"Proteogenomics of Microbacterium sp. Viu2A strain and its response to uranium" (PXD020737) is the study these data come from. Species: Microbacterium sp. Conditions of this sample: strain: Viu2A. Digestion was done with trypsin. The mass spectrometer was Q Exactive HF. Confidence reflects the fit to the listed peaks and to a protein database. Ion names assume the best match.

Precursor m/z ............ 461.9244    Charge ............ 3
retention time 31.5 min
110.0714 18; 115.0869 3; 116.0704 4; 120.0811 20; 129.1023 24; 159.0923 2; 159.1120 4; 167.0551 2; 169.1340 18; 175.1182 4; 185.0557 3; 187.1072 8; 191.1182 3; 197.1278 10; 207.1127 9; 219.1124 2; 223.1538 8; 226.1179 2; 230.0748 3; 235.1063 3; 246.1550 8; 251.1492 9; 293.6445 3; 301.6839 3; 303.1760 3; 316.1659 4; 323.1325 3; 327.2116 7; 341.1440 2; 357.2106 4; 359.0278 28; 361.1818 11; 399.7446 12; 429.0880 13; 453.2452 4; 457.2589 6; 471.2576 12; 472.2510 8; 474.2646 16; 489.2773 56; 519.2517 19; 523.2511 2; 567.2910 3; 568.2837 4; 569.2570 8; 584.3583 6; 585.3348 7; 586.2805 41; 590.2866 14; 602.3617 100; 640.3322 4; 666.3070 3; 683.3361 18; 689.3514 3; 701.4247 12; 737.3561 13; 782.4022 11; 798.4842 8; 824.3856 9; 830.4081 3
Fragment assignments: 489.2773 = y4+, 602.3617 = y5+ +I, 301.6839 = y5++, 701.4247 = y6+ +V, 798.4842 = y7+ +P, 399.7446 = y7++, 457.2589 = y8++ +D, 230.0748 = b2+ +DN, 471.2576 = b4+ +KL, 586.2805 = b5+ +D, 293.6445 = b5++, 683.3361 = b6+ +P, 782.4022 = b7+ +V, 129.1023 = y1-H2O+, 472.2510 = y4-NH3+, 584.3583 = y5-H2O+, 585.3348 = y5-NH3+, 341.1440 = b3-NH3+, 453.2452 = b4-H2O+, 569.2570 = b5-NH3+, 666.3070 = b6-NH3+, 169.1340 = internal PV-CO, 197.1278 = internal PV, 327.2116 = internal IGR, 357.2106 = internal KLD
Best hit: DNKLDPVIGREK, confident, 99%
PTMs: none
Formula: C59H102N18O20
Measured neutral mass: 1382.751 Da
Looks chimeric with: VSFASEAGR (2+, m/z 462.23): 175.1182 = y1+, 187.1072 = b2+, 303.1760 = y3+, 519.2517 = y5+, 590.2866 = y6+, 737.3561 = y7+, 824.3856 = y8+